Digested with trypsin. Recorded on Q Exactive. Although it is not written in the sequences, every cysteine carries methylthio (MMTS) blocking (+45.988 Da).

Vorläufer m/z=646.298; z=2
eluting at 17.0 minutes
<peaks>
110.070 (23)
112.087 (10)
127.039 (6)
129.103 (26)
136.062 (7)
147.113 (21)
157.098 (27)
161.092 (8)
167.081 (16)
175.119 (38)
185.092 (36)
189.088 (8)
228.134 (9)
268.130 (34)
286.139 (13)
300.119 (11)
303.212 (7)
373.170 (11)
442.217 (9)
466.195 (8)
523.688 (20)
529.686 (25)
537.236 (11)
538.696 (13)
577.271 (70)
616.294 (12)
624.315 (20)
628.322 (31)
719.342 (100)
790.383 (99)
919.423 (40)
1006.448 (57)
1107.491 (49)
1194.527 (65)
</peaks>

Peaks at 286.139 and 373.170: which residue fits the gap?
The separation is 87.031, consistent with serine (S) at residue mass 87.032.

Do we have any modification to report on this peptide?
None.

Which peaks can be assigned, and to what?
719.342 y9, 790.383 y10, 577.271 y7, 1194.527 y14, 1006.448 y12, 1107.491 y13, 919.423 y11, 175.119 y1, 185.092 b2, 268.130 b3-H2O, 157.098 a2, 167.081 b2-H2O, 286.139 b3, 373.170 b4, 112.087 immonium R-NH3, 189.088 int(ST), 161.092 int(ST-CO)

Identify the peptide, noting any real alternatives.
PSTSEAAAGGSGGSR (very strong)

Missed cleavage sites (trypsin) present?
Missed cleavages: none.

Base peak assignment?
The peak at m/z 719.342 is assigned to y9, which represents the last 9 residues (AAGGSGGSR), charge 1+.

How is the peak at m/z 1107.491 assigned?
m/z 1107.491 represents y13, namely the last 13 residues (TSEAAAGGSGGSR), charge 1+.